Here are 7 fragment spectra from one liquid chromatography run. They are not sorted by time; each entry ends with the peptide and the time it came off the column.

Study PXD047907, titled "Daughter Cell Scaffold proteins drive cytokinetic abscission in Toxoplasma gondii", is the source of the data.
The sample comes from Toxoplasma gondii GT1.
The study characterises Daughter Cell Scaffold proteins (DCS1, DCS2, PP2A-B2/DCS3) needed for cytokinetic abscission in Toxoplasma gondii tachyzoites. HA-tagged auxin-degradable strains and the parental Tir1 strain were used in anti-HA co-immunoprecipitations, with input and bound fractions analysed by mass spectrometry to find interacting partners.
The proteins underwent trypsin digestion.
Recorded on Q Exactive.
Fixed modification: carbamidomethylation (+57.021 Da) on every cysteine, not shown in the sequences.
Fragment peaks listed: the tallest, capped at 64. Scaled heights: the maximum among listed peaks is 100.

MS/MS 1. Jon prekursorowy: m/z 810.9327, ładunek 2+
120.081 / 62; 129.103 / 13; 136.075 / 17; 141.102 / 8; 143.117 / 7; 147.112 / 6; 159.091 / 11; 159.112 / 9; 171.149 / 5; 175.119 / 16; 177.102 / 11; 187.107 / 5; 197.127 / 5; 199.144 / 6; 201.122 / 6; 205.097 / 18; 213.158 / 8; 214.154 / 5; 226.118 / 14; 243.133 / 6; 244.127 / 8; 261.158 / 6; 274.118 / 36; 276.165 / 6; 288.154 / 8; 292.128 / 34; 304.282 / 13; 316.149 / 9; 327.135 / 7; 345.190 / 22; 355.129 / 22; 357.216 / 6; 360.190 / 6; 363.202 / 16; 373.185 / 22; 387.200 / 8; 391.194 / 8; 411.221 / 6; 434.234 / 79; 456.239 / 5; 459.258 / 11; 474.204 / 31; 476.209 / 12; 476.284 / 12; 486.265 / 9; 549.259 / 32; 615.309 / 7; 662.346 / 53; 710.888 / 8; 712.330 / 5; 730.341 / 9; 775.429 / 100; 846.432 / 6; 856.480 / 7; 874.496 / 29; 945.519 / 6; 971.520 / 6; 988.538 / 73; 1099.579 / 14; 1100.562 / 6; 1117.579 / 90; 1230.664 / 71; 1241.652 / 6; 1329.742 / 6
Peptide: FGSVLENVIIDGTTR
How sure: 99%
Ions assigned:
120.081 / 62 <imm. F>; 129.103 / 13 <none>; 136.075 / 17 <none>; 141.102 / 8 <none>; 143.117 / 7 <none>; 147.112 / 6 <none>; 159.091 / 11 <none>; 159.112 / 9 <internal-SV-CO>; 171.149 / 5 <none>; 175.119 / 16 <y1>; 177.102 / 11 <a2>; 187.107 / 5 <internal-SV>; 197.127 / 5 <none>; 199.144 / 6 <none>; 201.122 / 6 <none>; 205.097 / 18 <b2>; 213.158 / 8 <internal-VL>; 214.154 / 5 <none>; 226.118 / 14 <internal-GSV-H2O>; 243.133 / 6 <internal-LE>; 244.127 / 8 <internal-GSV>; 261.158 / 6 <none>; 274.118 / 36 <b3-H2O>; 276.165 / 6 <y2>; 288.154 / 8 <none>; 292.128 / 34 <b3>; 304.282 / 13 <none>; 316.149 / 9 <none>; 327.135 / 7 <none>; 345.190 / 22 <none>; 355.129 / 22 <none>; 357.216 / 6 <none>; 360.190 / 6 <y3-NH3>; 363.202 / 16 <a4>; 373.185 / 22 <b4-H2O>; 387.200 / 8 <none>; 391.194 / 8 <b4>; 411.221 / 6 <none>; 434.234 / 79 <y4>; 456.239 / 5 <none>; 459.258 / 11 <none>; 474.204 / 31 <none>; 476.209 / 12 <none>; 476.284 / 12 <none>; 486.265 / 9 <b5-H2O>; 549.259 / 32 <y5>; 615.309 / 7 <b6-H2O>; 662.346 / 53 <y6>; 710.888 / 8 <none>; 712.330 / 5 <none>; 730.341 / 9 <b7-NH3>; 775.429 / 100 <y7>; 846.432 / 6 <b8>; 856.480 / 7 <y8-H2O>; 874.496 / 29 <y8>; 945.519 / 6 <none>; 971.520 / 6 <y9-NH3>; 988.538 / 73 <y9>; 1099.579 / 14 <y10-H2O>; 1100.562 / 6 <y10-NH3>; 1117.579 / 90 <y10>; 1230.664 / 71 <y11>; 1241.652 / 6 <none>; 1329.742 / 6 <y12>
Eluted at 45.9 min

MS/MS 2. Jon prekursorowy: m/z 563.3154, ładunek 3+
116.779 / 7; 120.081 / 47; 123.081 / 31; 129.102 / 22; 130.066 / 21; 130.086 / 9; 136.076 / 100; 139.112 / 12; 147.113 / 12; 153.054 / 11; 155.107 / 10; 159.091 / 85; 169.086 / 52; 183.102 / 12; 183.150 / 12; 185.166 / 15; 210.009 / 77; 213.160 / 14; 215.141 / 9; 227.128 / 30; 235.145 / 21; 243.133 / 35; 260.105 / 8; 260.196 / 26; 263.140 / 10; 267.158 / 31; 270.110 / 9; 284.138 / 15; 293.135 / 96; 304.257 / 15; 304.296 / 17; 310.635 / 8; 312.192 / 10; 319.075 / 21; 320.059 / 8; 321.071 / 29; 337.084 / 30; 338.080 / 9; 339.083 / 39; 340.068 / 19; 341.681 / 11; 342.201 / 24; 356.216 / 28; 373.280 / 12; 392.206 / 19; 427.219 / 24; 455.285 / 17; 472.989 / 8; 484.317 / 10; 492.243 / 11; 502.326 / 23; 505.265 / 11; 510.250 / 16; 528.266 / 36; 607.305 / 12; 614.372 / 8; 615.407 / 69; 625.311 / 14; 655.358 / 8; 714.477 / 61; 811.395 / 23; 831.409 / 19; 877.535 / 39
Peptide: TPITDPWYVLEILK
How sure: 99%
Ions assigned:
116.779 / 7 <none>; 120.081 / 47 <none>; 123.081 / 31 <none>; 129.102 / 22 <y1-H2O>; 130.066 / 21 <none>; 130.086 / 9 <y1-NH3>; 136.076 / 100 <imm. Y>; 139.112 / 12 <none>; 147.113 / 12 <y1>; 153.054 / 11 <none>; 155.107 / 10 <none>; 159.091 / 85 <imm. W>; 169.086 / 52 <none>; 183.102 / 12 <none>; 183.150 / 12 <none>; 185.166 / 15 <none>; 210.009 / 77 <none>; 213.160 / 14 <none>; 215.141 / 9 <none>; 227.128 / 30 <none>; 235.145 / 21 <none>; 243.133 / 35 <none>; 260.105 / 8 <none>; 260.196 / 26 <y2>; 263.140 / 10 <none>; 267.158 / 31 <none>; 270.110 / 9 <none>; 284.138 / 15 <none>; 293.135 / 96 <none>; 304.257 / 15 <none>; 304.296 / 17 <none>; 310.635 / 8 <none>; 312.192 / 10 <b3>; 319.075 / 21 <none>; 320.059 / 8 <none>; 321.071 / 29 <none>; 337.084 / 30 <none>; 338.080 / 9 <none>; 339.083 / 39 <none>; 340.068 / 19 <none>; 341.681 / 11 <none>; 342.201 / 24 <internal-VLE>; 356.216 / 28 <internal-LEI>; 373.280 / 12 <y3>; 392.206 / 19 <none>; 427.219 / 24 <internal-PITD>; 455.285 / 17 <internal-VLEI>; 472.989 / 8 <none>; 484.317 / 10 <y4-H2O>; 492.243 / 11 <none>; 502.326 / 23 <y4>; 505.265 / 11 <internal-YVLE>; 510.250 / 16 <b5-H2O>; 528.266 / 36 <b5>; 607.305 / 12 <b6-H2O>; 614.372 / 8 <none>; 615.407 / 69 <y5>; 625.311 / 14 <b6>; 655.358 / 8 <none>; 714.477 / 61 <y6>; 811.395 / 23 <b7>; 831.409 / 19 <none>; 877.535 / 39 <y7>
Eluted at 59.9 min

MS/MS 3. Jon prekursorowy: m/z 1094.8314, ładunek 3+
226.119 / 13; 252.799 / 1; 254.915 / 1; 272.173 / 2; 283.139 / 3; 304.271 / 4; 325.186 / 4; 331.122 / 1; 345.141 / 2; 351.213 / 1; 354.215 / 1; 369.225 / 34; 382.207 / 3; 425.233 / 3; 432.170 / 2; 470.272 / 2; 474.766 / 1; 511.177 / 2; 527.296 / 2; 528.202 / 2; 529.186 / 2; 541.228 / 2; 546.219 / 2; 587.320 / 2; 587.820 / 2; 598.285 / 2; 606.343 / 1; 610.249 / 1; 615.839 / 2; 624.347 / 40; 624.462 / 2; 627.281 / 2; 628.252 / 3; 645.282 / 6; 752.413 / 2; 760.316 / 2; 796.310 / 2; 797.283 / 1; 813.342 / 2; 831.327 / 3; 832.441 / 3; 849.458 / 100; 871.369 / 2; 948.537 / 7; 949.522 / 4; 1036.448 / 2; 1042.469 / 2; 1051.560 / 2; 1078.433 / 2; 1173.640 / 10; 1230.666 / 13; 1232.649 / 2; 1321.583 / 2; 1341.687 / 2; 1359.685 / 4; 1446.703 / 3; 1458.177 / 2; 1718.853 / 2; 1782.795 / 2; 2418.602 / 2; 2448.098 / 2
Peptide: SQESNVDAGSGTSTNEGGGTSEGPQVPQPGTPPR
How sure: 99%
Ions assigned:
226.119 / 13 <internal-PQ>; 252.799 / 1 <none>; 254.915 / 1 <none>; 272.173 / 2 <y2>; 283.139 / 3 <internal-GPQ>; 304.271 / 4 <none>; 325.186 / 4 <internal-PQV>; 331.122 / 1 <none>; 345.141 / 2 <b3>; 351.213 / 1 <y3-H2O>; 354.215 / 1 <none>; 369.225 / 34 <y3>; 382.207 / 3 <internal-GPQV>; 425.233 / 3 <y8^2>; 432.170 / 2 <b4>; 470.272 / 2 <y4>; 474.766 / 1 <y9^2>; 511.177 / 2 <none>; 527.296 / 2 <y5>; 528.202 / 2 <b5-H2O>; 529.186 / 2 <b5-NH3>; 541.228 / 2 <none>; 546.219 / 2 <b5>; 587.320 / 2 <y11^2>; 587.820 / 2 <y11^2 iso1>; 598.285 / 2 <none>; 606.343 / 1 <y6-H2O>; 610.249 / 1 <none>; 615.839 / 2 <y12^2>; 624.347 / 40 <y6>; 624.462 / 2 <none>; 627.281 / 2 <b6-H2O>; 628.252 / 3 <b6-NH3>; 645.282 / 6 <b6>; 752.413 / 2 <y7>; 760.316 / 2 <b7>; 796.310 / 2 <none>; 797.283 / 1 <none>; 813.342 / 2 <b8-H2O>; 831.327 / 3 <none>; 832.441 / 3 <y8-NH3>; 849.458 / 100 <y8>; 871.369 / 2 <none>; 948.537 / 7 <y9>; 949.522 / 4 <none>; 1036.448 / 2 <none>; 1042.469 / 2 <none>; 1051.560 / 2 <none>; 1078.433 / 2 <none>; 1173.640 / 10 <y11>; 1230.666 / 13 <y12>; 1232.649 / 2 <none>; 1321.583 / 2 <none>; 1341.687 / 2 <y13-H2O>; 1359.685 / 4 <y13>; 1446.703 / 3 <none>; 1458.177 / 2 <none>; 1718.853 / 2 <y18>; 1782.795 / 2 <none>; 2418.602 / 2 <none>; 2448.098 / 2 <none>
Eluted at 28.8 min

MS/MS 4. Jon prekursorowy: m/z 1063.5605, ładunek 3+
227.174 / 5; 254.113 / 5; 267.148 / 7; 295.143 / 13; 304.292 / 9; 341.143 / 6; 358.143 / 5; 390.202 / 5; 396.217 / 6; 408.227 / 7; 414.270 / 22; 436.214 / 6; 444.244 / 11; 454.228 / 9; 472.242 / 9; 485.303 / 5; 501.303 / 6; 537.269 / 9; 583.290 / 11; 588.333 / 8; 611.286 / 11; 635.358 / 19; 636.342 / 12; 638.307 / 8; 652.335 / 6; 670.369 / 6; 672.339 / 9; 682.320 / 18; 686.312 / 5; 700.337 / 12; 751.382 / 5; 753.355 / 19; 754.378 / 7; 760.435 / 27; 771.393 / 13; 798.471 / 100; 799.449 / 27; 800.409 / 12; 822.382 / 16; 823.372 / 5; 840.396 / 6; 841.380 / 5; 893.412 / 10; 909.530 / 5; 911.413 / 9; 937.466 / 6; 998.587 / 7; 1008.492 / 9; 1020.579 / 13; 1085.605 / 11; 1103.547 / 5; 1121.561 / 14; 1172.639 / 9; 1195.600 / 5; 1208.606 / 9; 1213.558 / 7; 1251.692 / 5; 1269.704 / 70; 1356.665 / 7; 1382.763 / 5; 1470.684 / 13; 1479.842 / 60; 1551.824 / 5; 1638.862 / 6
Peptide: FFLEYVPMEGPVAASAPLPSSSIPLSSPLGK
How sure: 99%
Ions assigned:
227.174 / 5 <none>; 254.113 / 5 <none>; 267.148 / 7 <a2>; 295.143 / 13 <b2>; 304.292 / 9 <none>; 341.143 / 6 <none>; 358.143 / 5 <internal-PME>; 390.202 / 5 <internal-FLE>; 396.217 / 6 <none>; 408.227 / 7 <b3>; 414.270 / 22 <y4>; 436.214 / 6 <none>; 444.244 / 11 <none>; 454.228 / 9 <none>; 472.242 / 9 <internal-PSSSI>; 485.303 / 5 <none>; 501.303 / 6 <y5>; 537.269 / 9 <b4>; 583.290 / 11 <none>; 588.333 / 8 <y6>; 611.286 / 11 <internal-PMEGPV>; 635.358 / 19 <y13^2>; 636.342 / 12 <none>; 638.307 / 8 <none>; 652.335 / 6 <none>; 670.369 / 6 <none>; 672.339 / 9 <a5>; 682.320 / 18 <b5-H2O>; 686.312 / 5 <none>; 700.337 / 12 <b5>; 751.382 / 5 <none>; 753.355 / 19 <none>; 754.378 / 7 <none>; 760.435 / 27 <none>; 771.393 / 13 <none>; 798.471 / 100 <y8>; 799.449 / 27 <none>; 800.409 / 12 <none>; 822.382 / 16 <none>; 823.372 / 5 <none>; 840.396 / 6 <none>; 841.380 / 5 <none>; 893.412 / 10 <none>; 909.530 / 5 <none>; 911.413 / 9 <none>; 937.466 / 6 <none>; 998.587 / 7 <y10>; 1008.492 / 9 <none>; 1020.579 / 13 <none>; 1085.605 / 11 <none>; 1103.547 / 5 <none>; 1121.561 / 14 <none>; 1172.639 / 9 <y12>; 1195.600 / 5 <none>; 1208.606 / 9 <none>; 1213.558 / 7 <b10>; 1251.692 / 5 <y13-H2O>; 1269.704 / 70 <y13>; 1356.665 / 7 <none>; 1382.763 / 5 <none>; 1470.684 / 13 <none>; 1479.842 / 60 <y15>; 1551.824 / 5 <none>; 1638.862 / 6 <none>
Eluted at 58.4 min

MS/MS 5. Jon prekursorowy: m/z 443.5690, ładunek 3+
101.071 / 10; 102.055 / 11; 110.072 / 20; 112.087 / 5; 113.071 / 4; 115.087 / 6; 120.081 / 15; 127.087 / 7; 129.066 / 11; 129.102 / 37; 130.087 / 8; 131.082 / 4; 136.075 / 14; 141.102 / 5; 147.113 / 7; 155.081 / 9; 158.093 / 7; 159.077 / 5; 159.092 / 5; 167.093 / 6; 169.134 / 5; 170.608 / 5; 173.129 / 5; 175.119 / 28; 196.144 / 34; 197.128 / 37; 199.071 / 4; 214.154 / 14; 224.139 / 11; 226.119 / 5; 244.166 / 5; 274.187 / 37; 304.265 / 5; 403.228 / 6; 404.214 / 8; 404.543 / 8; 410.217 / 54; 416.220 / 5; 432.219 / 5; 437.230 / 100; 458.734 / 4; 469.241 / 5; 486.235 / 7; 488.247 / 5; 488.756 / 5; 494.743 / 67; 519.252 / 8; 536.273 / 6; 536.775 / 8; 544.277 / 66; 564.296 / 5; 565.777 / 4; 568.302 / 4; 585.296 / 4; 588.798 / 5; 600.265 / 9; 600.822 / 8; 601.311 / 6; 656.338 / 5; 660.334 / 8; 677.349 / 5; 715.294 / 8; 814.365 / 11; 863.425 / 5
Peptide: QIVDGRQEEVR
How sure: 99%
Ions assigned:
101.071 / 10 <a1>; 102.055 / 11 <imm. E>; 110.072 / 20 <none>; 112.087 / 5 <imm. R-NH3>; 113.071 / 4 <none>; 115.087 / 6 <none>; 120.081 / 15 <none>; 127.087 / 7 <none>; 129.066 / 11 <none>; 129.102 / 37 <none>; 130.087 / 8 <none>; 131.082 / 4 <none>; 136.075 / 14 <none>; 141.102 / 5 <none>; 147.113 / 7 <none>; 155.081 / 9 <none>; 158.093 / 7 <y1-NH3>; 159.077 / 5 <none>; 159.092 / 5 <none>; 167.093 / 6 <none>; 169.134 / 5 <none>; 170.608 / 5 <none>; 173.129 / 5 <none>; 175.119 / 28 <y1>; 196.144 / 34 <none>; 197.128 / 37 <none>; 199.071 / 4 <none>; 214.154 / 14 <a2>; 224.139 / 11 <b2-H2O>; 226.119 / 5 <none>; 244.166 / 5 <none>; 274.187 / 37 <y2>; 304.265 / 5 <none>; 403.228 / 6 <y3>; 404.214 / 8 <none>; 404.543 / 8 <none>; 410.217 / 54 <none>; 416.220 / 5 <none>; 432.219 / 5 <none>; 437.230 / 100 <y7^2>; 458.734 / 4 <none>; 469.241 / 5 <none>; 486.235 / 7 <y8-NH3^2>; 488.247 / 5 <none>; 488.756 / 5 <none>; 494.743 / 67 <y8^2>; 519.252 / 8 <b9-H2O^2>; 536.273 / 6 <none>; 536.775 / 8 <none>; 544.277 / 66 <y9^2>; 564.296 / 5 <none>; 565.777 / 4 <none>; 568.302 / 4 <none>; 585.296 / 4 <none>; 588.798 / 5 <none>; 600.265 / 9 <none>; 600.822 / 8 <y10^2>; 601.311 / 6 <none>; 656.338 / 5 <none>; 660.334 / 8 <y5>; 677.349 / 5 <none>; 715.294 / 8 <none>; 814.365 / 11 <none>; 863.425 / 5 <none>
Eluted at 16.8 min

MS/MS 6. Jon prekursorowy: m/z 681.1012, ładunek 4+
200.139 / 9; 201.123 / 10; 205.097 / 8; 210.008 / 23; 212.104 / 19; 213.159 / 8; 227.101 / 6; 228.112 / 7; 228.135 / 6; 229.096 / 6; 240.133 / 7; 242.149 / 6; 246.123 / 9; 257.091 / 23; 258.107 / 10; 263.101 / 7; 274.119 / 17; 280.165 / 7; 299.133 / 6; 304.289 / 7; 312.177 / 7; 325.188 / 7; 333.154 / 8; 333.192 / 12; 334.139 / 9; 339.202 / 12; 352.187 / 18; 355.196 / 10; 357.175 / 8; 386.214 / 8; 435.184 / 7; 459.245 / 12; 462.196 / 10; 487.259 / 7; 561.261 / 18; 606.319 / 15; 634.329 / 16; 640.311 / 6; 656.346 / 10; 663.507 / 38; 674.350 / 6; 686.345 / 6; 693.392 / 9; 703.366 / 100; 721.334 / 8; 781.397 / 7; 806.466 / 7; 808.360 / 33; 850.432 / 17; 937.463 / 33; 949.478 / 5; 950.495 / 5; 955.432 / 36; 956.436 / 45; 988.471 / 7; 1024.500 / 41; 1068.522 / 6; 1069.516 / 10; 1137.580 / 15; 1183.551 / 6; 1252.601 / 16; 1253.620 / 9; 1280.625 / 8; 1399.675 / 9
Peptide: WSPEKPIQLATAFDLSSFPFFHR
How sure: 99%
Ions assigned:
200.139 / 9 <none>; 201.123 / 10 <none>; 205.097 / 8 <none>; 210.008 / 23 <none>; 212.104 / 19 <none>; 213.159 / 8 <none>; 227.101 / 6 <none>; 228.112 / 7 <none>; 228.135 / 6 <none>; 229.096 / 6 <none>; 240.133 / 7 <none>; 242.149 / 6 <none>; 246.123 / 9 <a2>; 257.091 / 23 <none>; 258.107 / 10 <none>; 263.101 / 7 <none>; 274.119 / 17 <b2>; 280.165 / 7 <none>; 299.133 / 6 <none>; 304.289 / 7 <none>; 312.177 / 7 <y2>; 325.188 / 7 <none>; 333.154 / 8 <none>; 333.192 / 12 <none>; 334.139 / 9 <internal-AFD>; 339.202 / 12 <internal-PIQ>; 352.187 / 18 <y5^2>; 355.196 / 10 <internal-PEK>; 357.175 / 8 <none>; 386.214 / 8 <none>; 435.184 / 7 <internal-TAFD>; 459.245 / 12 <y3>; 462.196 / 10 <none>; 487.259 / 7 <none>; 561.261 / 18 <none>; 606.319 / 15 <y4>; 634.329 / 16 <none>; 640.311 / 6 <none>; 656.346 / 10 <none>; 663.507 / 38 <none>; 674.350 / 6 <none>; 686.345 / 6 <y5-NH3>; 693.392 / 9 <internal-PEKPIQ>; 703.366 / 100 <y5>; 721.334 / 8 <none>; 781.397 / 7 <none>; 806.466 / 7 <none>; 808.360 / 33 <none>; 850.432 / 17 <y6>; 937.463 / 33 <y7>; 949.478 / 5 <b8-NH3>; 950.495 / 5 <none>; 955.432 / 36 <none>; 956.436 / 45 <none>; 988.471 / 7 <none>; 1024.500 / 41 <y8>; 1068.522 / 6 <none>; 1069.516 / 10 <none>; 1137.580 / 15 <y9>; 1183.551 / 6 <none>; 1252.601 / 16 <y10>; 1253.620 / 9 <none>; 1280.625 / 8 <none>; 1399.675 / 9 <y11>
Probably mixed in: GFQEVISPNIFSCDLWK, charge 3, m/z 680.67; its peaks: 205.097 (b2) | 333.154 (b3) | 333.192 (y2) | 462.196 (b4) | 561.261 (b5) | 674.350 (b6) | 721.334 (y5) | 808.360 (y6) | 955.432 (y7) | 1068.522 (y8)
Eluted at 55.0 min

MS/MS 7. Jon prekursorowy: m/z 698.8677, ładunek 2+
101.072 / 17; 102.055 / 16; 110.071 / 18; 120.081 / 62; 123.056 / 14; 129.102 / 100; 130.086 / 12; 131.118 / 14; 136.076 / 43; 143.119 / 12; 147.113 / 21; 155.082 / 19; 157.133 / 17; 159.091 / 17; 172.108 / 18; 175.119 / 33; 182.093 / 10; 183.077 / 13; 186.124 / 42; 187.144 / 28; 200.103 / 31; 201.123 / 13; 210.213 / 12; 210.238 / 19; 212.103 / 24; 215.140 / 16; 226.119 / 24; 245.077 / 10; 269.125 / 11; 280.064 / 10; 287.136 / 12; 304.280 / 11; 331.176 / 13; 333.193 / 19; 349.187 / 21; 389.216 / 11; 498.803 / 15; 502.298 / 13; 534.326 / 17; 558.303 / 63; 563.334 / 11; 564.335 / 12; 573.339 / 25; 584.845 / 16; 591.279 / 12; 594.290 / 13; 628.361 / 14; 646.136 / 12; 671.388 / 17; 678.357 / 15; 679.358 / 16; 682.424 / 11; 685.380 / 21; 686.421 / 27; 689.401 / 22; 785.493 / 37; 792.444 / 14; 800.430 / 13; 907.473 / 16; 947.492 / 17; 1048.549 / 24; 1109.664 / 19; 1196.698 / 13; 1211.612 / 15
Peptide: GKYTFELPQWK
How sure: 99%
Ions assigned:
101.072 / 17 <imm. Q>; 102.055 / 16 <imm. E>; 110.071 / 18 <none>; 120.081 / 62 <imm. F>; 123.056 / 14 <none>; 129.102 / 100 <y1-H2O>; 130.086 / 12 <y1-NH3>; 131.118 / 14 <none>; 136.076 / 43 <imm. Y>; 143.119 / 12 <none>; 147.113 / 21 <y1>; 155.082 / 19 <none>; 157.133 / 17 <none>; 159.091 / 17 <imm. W>; 172.108 / 18 <none>; 175.119 / 33 <none>; 182.093 / 10 <none>; 183.077 / 13 <none>; 186.124 / 42 <b2>; 187.144 / 28 <none>; 200.103 / 31 <none>; 201.123 / 13 <none>; 210.213 / 12 <none>; 210.238 / 19 <none>; 212.103 / 24 <none>; 215.140 / 16 <none>; 226.119 / 24 <none>; 245.077 / 10 <none>; 269.125 / 11 <none>; 280.064 / 10 <none>; 287.136 / 12 <none>; 304.280 / 11 <none>; 331.176 / 13 <b3-H2O>; 333.193 / 19 <y2>; 349.187 / 21 <b3>; 389.216 / 11 <none>; 498.803 / 15 <none>; 502.298 / 13 <none>; 534.326 / 17 <none>; 558.303 / 63 <y4>; 563.334 / 11 <none>; 564.335 / 12 <none>; 573.339 / 25 <none>; 584.845 / 16 <none>; 591.279 / 12 <none>; 594.290 / 13 <none>; 628.361 / 14 <none>; 646.136 / 12 <none>; 671.388 / 17 <y5>; 678.357 / 15 <none>; 679.358 / 16 <none>; 682.424 / 11 <none>; 685.380 / 21 <none>; 686.421 / 27 <none>; 689.401 / 22 <none>; 785.493 / 37 <none>; 792.444 / 14 <none>; 800.430 / 13 <y6>; 907.473 / 16 <none>; 947.492 / 17 <y7>; 1048.549 / 24 <y8>; 1109.664 / 19 <none>; 1196.698 / 13 <none>; 1211.612 / 15 <y9>
Eluted at 38.4 min